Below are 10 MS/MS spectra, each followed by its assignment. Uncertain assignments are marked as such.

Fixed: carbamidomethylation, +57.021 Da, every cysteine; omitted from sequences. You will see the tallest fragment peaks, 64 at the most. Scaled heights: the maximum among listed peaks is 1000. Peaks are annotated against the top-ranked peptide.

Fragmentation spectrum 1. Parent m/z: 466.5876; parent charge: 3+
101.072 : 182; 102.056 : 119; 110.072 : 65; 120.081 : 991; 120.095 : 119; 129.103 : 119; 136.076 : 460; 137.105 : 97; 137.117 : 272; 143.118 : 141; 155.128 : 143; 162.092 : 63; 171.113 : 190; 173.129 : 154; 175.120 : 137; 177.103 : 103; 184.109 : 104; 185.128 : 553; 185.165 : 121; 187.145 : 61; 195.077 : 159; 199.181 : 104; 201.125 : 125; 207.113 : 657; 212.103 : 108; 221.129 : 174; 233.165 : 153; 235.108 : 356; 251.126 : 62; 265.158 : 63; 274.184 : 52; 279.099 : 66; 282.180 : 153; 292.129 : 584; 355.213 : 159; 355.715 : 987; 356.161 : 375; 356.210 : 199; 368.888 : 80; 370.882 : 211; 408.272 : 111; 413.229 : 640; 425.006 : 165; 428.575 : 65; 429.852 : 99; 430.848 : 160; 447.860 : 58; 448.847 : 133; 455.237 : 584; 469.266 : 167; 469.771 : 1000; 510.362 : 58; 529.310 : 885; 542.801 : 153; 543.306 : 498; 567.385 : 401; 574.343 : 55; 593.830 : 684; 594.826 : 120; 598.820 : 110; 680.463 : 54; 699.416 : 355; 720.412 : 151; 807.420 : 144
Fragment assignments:
185.128	y1+
282.180	y2+
274.184	y4++
355.715	y5++
413.229	y6++
469.771	y7++
543.306	y8++
593.830	y9++
428.575	y10+++
212.103	b2+
195.077	b2-NH3+
184.109	a2+
279.099	DY internal
120.081	imm(F)
136.076	imm(Y)
Possible identities:
  NPTFLDYVR[Label:13C(6)15N(4)]PR[Label:13C(6)15N(4)] 0.99
Error: +3.1 ppm
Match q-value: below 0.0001
Order not shown by the fragments: V8-R9

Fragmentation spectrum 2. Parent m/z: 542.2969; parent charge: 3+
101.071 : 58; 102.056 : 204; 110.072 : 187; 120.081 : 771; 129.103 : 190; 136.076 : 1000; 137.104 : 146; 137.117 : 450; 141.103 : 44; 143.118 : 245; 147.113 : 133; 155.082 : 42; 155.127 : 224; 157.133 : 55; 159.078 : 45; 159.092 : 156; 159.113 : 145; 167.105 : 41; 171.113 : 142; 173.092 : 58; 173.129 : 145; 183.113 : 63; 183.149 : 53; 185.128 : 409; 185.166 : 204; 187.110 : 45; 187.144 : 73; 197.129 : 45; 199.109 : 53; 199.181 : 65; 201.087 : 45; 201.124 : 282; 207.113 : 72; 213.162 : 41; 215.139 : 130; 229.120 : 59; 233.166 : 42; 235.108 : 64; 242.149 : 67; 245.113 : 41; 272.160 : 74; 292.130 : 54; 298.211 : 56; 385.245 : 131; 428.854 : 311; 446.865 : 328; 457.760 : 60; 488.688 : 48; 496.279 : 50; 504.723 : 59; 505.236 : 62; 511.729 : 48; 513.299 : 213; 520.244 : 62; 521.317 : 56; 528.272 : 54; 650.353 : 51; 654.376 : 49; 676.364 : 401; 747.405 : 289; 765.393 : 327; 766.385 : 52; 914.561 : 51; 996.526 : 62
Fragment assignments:
185.128	y1+
272.160	y2+
385.245	y3+
513.299	y4+
676.364	y5+
747.405	y6+
521.317	b5+
650.353	b6+
765.393	b7+
496.279	y4-NH3+
101.071	imm(Q)
102.056	imm(E)
136.076	imm(Y)
Possible identities:
  K[Label:13C(6)15N(2)]LEAAEDIAYQLSR[Label:13C(6)15N(4)] 0.99
Error: +6.2 ppm
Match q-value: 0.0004
Order not shown by the fragments: K1-A5

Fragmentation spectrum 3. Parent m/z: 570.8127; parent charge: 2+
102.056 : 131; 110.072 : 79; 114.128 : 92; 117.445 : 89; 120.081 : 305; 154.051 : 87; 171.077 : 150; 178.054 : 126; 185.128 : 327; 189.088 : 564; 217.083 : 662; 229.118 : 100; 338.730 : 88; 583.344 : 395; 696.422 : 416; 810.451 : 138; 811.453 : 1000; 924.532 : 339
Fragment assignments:
185.128	y1+
696.422	y6+
924.532	y8+
217.083	b2+
189.088	a2+
229.118	EV internal
102.056	imm(E)
Possible identities:
  TDEVVTLTPR[Label:13C(6)15N(4)] 0.55

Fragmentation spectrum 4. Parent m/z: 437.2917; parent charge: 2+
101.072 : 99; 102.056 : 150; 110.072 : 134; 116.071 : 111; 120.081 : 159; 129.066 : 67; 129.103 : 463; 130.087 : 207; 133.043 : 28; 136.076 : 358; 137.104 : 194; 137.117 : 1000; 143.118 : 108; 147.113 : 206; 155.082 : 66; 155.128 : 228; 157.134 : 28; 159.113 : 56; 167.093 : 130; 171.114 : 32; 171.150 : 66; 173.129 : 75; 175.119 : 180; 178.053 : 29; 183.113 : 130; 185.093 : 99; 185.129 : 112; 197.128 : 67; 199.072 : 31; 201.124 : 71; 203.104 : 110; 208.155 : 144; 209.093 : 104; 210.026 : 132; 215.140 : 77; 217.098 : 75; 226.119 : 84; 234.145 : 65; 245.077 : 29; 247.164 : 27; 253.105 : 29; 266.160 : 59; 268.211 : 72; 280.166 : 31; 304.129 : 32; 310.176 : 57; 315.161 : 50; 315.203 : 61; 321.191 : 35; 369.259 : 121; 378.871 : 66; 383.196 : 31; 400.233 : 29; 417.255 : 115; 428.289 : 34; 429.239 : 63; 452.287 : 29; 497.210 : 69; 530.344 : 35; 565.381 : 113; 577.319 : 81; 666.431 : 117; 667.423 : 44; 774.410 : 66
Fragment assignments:
155.128	y1+
268.211	y2+
369.259	y3+
565.381	y5+
666.431	y6+
208.155	b2+
137.117	y1-H2O+
428.289	prec-H2O++
Possible identities:
  AK[Label:13C(6)15N(2)]TPVTLK[Label:13C(6)15N(2)] 0.65

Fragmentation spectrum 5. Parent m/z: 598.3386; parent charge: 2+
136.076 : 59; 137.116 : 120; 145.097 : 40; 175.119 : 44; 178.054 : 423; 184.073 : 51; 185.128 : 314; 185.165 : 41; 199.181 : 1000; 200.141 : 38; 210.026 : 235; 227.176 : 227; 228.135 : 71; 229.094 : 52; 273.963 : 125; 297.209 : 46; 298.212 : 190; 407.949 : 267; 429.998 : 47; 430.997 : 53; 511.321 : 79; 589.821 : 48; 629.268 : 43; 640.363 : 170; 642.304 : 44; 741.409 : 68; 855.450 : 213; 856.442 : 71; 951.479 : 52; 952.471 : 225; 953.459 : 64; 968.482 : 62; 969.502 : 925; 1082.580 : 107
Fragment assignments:
185.128	y1+
511.321	y4+
640.363	y5+
741.409	y6+
855.450	y7+
969.502	y8+
1082.580	y9+
227.176	b2+
951.479	y8-H2O+
952.471	y8-NH3+
199.181	a2+
589.821	prec-NH3++
200.141	IN-CO internal
228.135	IN internal
229.094	NN internal
Possible identities:
  IINNTENLVR[Label:13C(6)15N(4)] 0.99
Error: +2.5 ppm
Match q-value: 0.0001
Order not shown by the fragments: N7-V9

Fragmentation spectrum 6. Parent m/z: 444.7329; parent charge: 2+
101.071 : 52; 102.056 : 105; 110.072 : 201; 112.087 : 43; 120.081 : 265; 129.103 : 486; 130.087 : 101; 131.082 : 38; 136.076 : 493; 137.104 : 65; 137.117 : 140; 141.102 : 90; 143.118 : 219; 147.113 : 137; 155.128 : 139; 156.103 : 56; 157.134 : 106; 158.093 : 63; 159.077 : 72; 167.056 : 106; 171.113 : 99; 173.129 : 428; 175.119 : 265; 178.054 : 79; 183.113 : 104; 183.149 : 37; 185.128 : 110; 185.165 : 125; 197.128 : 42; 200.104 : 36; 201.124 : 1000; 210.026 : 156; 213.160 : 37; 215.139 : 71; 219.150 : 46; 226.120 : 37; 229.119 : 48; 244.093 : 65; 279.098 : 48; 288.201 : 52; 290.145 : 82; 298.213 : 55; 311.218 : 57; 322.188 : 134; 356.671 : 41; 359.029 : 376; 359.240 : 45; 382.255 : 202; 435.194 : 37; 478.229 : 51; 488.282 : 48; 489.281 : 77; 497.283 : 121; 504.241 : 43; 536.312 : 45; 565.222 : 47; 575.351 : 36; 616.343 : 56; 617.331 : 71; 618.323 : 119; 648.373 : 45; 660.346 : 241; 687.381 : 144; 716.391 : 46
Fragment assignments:
155.128	y1+
311.218	y3+
382.255	y4+
497.283	y5+
660.346	y6+
229.119	b2+
137.117	y1-H2O+
201.124	a2+
244.093	DAG internal
136.076	imm(Y)
Possible identities:
  DLYDAGVK[Label:13C(6)15N(2)] 0.85
Error: +3.7 ppm
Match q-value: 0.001
Order not shown by the fragments: D1-L2, G6-V7

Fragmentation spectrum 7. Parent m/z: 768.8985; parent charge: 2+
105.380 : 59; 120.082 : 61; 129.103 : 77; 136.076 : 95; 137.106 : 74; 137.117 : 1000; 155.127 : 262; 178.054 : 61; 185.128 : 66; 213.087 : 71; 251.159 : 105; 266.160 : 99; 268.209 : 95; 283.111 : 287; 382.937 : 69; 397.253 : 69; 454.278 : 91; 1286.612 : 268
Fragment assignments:
155.127	y1+
397.253	y3+
1286.612	y11+
251.159	b2+
137.117	y1-H2O+
266.160	y2-H2O+
136.076	imm(Y)
Possible identities:
  K[Label:13C(6)15N(2)]NPDSQYGELIEK[Label:13C(6)15N(2)] 0.60

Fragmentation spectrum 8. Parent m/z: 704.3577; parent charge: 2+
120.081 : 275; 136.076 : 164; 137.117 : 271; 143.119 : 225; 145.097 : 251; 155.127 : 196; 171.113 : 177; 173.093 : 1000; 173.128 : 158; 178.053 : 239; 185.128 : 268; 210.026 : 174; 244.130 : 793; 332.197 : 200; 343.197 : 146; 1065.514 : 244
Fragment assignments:
155.127	y1+
1065.514	y9+
173.093	b2+
244.130	b3+
343.197	b4+
137.117	y1-H2O+
145.097	a2+
143.119	AV-CO internal
171.113	AV internal
136.076	imm(Y)
Possible identities:
  TAAVANSM[Oxidation]NYLTK[Label:13C(6)15N(2)] 0.80

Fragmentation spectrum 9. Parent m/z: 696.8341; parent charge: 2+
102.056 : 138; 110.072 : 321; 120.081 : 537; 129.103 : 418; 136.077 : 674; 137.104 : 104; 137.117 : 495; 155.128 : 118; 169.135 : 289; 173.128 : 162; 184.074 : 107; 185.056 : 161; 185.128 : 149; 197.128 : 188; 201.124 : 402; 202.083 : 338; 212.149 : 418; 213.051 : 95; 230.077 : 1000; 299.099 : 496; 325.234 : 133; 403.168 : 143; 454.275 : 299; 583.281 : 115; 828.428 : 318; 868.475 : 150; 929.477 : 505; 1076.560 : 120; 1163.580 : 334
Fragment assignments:
155.128	y1+
212.149	y2+
325.234	y3+
454.275	y4+
828.428	y7+
929.477	y8+
1076.560	y9+
1163.580	y10+
230.077	b2+
137.117	y1-H2O+
213.051	b2-NH3+
299.099	b3-H2O+
202.083	a2+
403.168	CIE internal
102.056	imm(E)
120.081	imm(F)
Possible identities:
  NDSFTTCIELGK[Label:13C(6)15N(2)] 0.99
Error: +3.9 ppm
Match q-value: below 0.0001
Order not shown by the fragments: N1-D2, T6-I8

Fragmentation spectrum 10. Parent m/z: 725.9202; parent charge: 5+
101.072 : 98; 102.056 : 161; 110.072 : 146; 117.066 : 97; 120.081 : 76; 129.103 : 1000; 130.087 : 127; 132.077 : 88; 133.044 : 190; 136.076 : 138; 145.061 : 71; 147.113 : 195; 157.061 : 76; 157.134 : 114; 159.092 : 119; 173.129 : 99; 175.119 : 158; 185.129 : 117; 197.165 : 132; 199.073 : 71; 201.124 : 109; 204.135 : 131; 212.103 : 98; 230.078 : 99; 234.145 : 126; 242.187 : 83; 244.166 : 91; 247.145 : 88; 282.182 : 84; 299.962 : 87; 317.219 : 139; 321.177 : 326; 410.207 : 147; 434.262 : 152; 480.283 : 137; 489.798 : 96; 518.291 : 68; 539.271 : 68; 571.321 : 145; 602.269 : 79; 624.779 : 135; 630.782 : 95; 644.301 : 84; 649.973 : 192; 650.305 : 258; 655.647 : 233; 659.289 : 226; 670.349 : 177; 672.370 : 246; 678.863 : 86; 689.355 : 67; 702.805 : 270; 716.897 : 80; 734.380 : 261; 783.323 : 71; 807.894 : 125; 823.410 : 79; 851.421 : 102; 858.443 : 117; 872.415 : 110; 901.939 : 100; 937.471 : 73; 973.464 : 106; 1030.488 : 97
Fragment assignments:
147.113	y1+
234.145	y2+
321.177	y3+
434.262	y4+
571.321	y5+
672.370	y6+
858.443	y7+
602.269	y10++
630.782	y11++
659.289	y12++
702.805	y13++
242.187	b2+
670.349	b12++
734.380	b13++
807.894	b14++
872.415	b15++
129.103	y1-H2O+
130.087	y1-NH3+
230.078	GGD internal
101.072	imm(Q)
102.056	imm(E)
110.072	imm(H)
133.044	imm(C(cam))
159.092	imm(W)
Possible identities:
  KIALESEGRPEEQM[Oxidation]ESDNCSGGDDDWTHLSSK selected as M+2 0.98
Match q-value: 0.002
Order not shown by the fragments: K1-I2, A3-E12, S16-C19

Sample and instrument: The study looks for host proteins near annexin A3 (ANXA3) in hepatitis C virus-infected hepatoma cells, using BioID2 proximity labeling with SILAC quantification. ANXA3-BioID2 or BioID2-only cells, HCV-infected or uninfected, were biotin-labeled. The sample: organism: Homo sapiens; hepatitis C virus; strain: Huh7.5; material: cell lysate streptavidin pull-down; extract: biotinylated proteins, streptavidin enrichment, in-gel trypsin digest. The sample was digested using trypsin. The spectra come from Q Exactive, and fragmentation was by HCD.